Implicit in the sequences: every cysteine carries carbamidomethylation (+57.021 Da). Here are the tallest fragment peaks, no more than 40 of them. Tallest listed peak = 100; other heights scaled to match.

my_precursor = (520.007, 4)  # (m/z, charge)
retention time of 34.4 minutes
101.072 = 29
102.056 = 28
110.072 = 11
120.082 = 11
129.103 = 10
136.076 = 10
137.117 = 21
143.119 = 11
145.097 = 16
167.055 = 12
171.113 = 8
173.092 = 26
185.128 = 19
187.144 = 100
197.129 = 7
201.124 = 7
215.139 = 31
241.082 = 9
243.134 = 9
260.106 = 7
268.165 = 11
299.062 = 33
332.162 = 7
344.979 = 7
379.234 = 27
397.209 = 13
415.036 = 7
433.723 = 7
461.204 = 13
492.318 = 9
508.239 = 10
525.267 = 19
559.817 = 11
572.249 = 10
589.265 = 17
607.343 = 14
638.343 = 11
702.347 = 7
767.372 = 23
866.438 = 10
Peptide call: TLEEEAK(+8)THEAQIQEM(ox)R(+10)
Chance of being right: 90%
Elemental formula: C72[13C]12H139N19[15N]6O33S
Monoisotopic mass: 2075.9913 Da
Bonds covered: 6 of 16
Protein: Myosin-9 (MYH9, P35579)
Measured neutral mass: 2075.999 Da
Order not shown by the fragments: T1-L2, E3-Q12
Explained peaks:
101.072 = 29 [imm. Q]
102.056 = 28 [imm. E]
110.072 = 11 [imm. H]
120.082 = 11 [unassigned]
129.103 = 10 [unassigned]
136.076 = 10 [unassigned]
137.117 = 21 [unassigned]
143.119 = 11 [unassigned]
145.097 = 16 [unassigned]
167.055 = 12 [unassigned]
171.113 = 8 [unassigned]
173.092 = 26 [unassigned]
185.128 = 19 [y1]
187.144 = 100 [a2]
197.129 = 7 [b2-18]
201.124 = 7 [unassigned]
215.139 = 31 [b2]
241.082 = 9 [unassigned]
243.134 = 9 [unassigned]
260.106 = 7 [unassigned]
268.165 = 11 [y2-64]
299.062 = 33 [unassigned]
332.162 = 7 [y2]
344.979 = 7 [unassigned]
379.234 = 27 [unassigned]
397.209 = 13 [y3-64]
415.036 = 7 [unassigned]
433.723 = 7 [unassigned]
461.204 = 13 [y3]
492.318 = 9 [unassigned]
508.239 = 10 [unassigned]
525.267 = 19 [y4-64]
559.817 = 11 [unassigned]
572.249 = 10 [unassigned]
589.265 = 17 [y4]
607.343 = 14 [unassigned]
638.343 = 11 [unassigned]
702.347 = 7 [y5]
767.372 = 23 [unassigned]
866.438 = 10 [unassigned]

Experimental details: The study looks for host proteins near annexin A3 (ANXA3) in hepatitis C virus-infected hepatoma cells, using BioID2 proximity labeling with SILAC quantification. ANXA3-BioID2 or BioID2-only cells, HCV-infected or uninfected, were biotin-labeled. SILAC-labeled Huh7.5 cells, biotin labeling, streptavidin pull-down of mixed light/heavy lysates, SDS-PAGE and in-gel trypsin digestion; nanoAcquity C18 60 min gradient, Q Exactive DDA top15 HCD. Conditions of this sample: organism: Homo sapiens; hepatitis C virus; strain: Huh7.5; material: cell lysate streptavidin pull-down; extract: biotinylated proteins, streptavidin enrichment, in-gel trypsin digest. Peptides were produced with trypsin as the protease. Instrument and fragmentation method: Q Exactive, HCD.